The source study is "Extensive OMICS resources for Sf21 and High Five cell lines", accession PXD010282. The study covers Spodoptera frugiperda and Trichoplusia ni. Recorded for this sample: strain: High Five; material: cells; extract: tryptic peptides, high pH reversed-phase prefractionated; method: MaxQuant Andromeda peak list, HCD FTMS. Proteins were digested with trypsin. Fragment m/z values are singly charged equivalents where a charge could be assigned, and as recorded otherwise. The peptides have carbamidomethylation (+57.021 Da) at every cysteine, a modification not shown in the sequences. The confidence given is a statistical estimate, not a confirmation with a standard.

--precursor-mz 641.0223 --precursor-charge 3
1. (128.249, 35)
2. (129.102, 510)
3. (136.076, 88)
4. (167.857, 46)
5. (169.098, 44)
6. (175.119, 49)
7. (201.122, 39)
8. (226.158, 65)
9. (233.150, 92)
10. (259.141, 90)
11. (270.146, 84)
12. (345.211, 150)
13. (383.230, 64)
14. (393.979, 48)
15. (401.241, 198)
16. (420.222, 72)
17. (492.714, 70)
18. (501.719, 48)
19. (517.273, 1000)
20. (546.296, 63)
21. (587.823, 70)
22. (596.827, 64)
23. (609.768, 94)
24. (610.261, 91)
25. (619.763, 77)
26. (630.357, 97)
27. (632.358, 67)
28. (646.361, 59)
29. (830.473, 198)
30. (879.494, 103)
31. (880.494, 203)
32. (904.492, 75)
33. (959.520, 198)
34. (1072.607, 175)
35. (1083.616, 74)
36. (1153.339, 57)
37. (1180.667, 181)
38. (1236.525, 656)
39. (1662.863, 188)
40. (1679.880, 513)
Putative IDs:
1) IKLDQNHLETVIPSTGR	50%
2) LKLDQNHLETVIPSTGR	50%
The I/L forms fit the peaks equally well.
Neutral mass: 1920.045 Da
Peak labels for the leading candidate:
1. (128.249, 35) <?>
2. (129.102, 510) <?>
3. (136.076, 88) <?>
4. (167.857, 46) <?>
5. (169.098, 44) <?>
6. (175.119, 49) <y1>
7. (201.122, 39) <?>
8. (226.158, 65) <?>
9. (233.150, 92) <?>
10. (259.141, 90) <y5^2>
11. (270.146, 84) <?>
12. (345.211, 150) <?>
13. (383.230, 64) <?>
14. (393.979, 48) <?>
15. (401.241, 198) <?>
16. (420.222, 72) <y4>
17. (492.714, 70) <?>
18. (501.719, 48) <?>
19. (517.273, 1000) <y5>
20. (546.296, 63) <b9^2>
21. (587.823, 70) <b10-H2O^2>
22. (596.827, 64) <b10^2>
23. (609.768, 94) <?>
24. (610.261, 91) <?>
25. (619.763, 77) <?>
26. (630.357, 97) <y6>
27. (632.358, 67) <?>
28. (646.361, 59) <b11^2>
29. (830.473, 198) <y8>
30. (879.494, 103) <?>
31. (880.494, 203) <?>
32. (904.492, 75) <y16^2>
33. (959.520, 198) <y9>
34. (1072.607, 175) <y10>
35. (1083.616, 74) <?>
36. (1153.339, 57) <?>
37. (1180.667, 181) <?>
38. (1236.525, 656) <?>
39. (1662.863, 188) <y15-NH3>
40. (1679.880, 513) <y15>